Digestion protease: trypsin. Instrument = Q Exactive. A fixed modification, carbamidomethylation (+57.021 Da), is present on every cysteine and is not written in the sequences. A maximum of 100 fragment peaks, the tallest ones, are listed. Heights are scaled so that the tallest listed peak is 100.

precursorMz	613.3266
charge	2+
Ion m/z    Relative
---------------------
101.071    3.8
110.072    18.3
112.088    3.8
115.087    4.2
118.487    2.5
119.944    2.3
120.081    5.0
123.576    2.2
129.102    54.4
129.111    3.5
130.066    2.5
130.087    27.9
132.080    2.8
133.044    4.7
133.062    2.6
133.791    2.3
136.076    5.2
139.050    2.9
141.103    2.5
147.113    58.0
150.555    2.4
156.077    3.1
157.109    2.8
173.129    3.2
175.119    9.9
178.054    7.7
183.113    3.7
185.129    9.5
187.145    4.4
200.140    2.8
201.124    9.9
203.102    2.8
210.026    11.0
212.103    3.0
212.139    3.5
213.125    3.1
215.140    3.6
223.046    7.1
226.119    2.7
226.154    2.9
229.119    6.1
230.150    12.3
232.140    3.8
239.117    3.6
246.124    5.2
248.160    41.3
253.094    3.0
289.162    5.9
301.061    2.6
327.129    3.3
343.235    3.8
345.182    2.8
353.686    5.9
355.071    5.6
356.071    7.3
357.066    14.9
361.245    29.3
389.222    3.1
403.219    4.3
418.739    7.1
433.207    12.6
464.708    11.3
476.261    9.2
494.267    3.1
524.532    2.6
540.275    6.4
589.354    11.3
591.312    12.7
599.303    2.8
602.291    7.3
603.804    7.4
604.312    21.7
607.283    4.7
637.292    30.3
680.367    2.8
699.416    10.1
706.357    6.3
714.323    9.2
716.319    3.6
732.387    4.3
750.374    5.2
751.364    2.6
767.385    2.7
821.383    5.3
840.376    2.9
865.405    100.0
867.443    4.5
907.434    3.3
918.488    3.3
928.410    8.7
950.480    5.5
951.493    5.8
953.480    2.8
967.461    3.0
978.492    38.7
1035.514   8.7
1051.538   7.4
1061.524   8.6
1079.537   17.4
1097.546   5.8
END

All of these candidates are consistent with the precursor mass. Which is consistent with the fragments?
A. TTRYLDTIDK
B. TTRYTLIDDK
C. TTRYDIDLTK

Select C (TTRYDIDLTK). The matched b and y ions number 6 for A, 5 for B and 13 for C.

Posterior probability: 0.99
Fragment ions: 147.113 is y1 | 248.160 is y2 | 361.245 is y3 | 589.354 is y5 | 867.443 is y7 | 203.102 is b2 | 637.292 is b5 | 750.374 is b6 | 865.405 is b7 | 433.207 is b7^2 | 978.492 is b8 | 1079.537 is b9 | 540.275 is b9^2 | 129.102 is y1-18 | 130.087 is y1-17 | 230.150 is y2-18 | 343.235 is y3-18 | 1061.524 is b9-18 | 1051.538 is a9 | 604.312 is prec-18^2 | 187.145 is int. LT-28 | 201.124 is int. DI-28 | 215.140 is int. LT | 229.119 is int. DI | 112.088 is immonium R-17 | 136.076 is immonium Y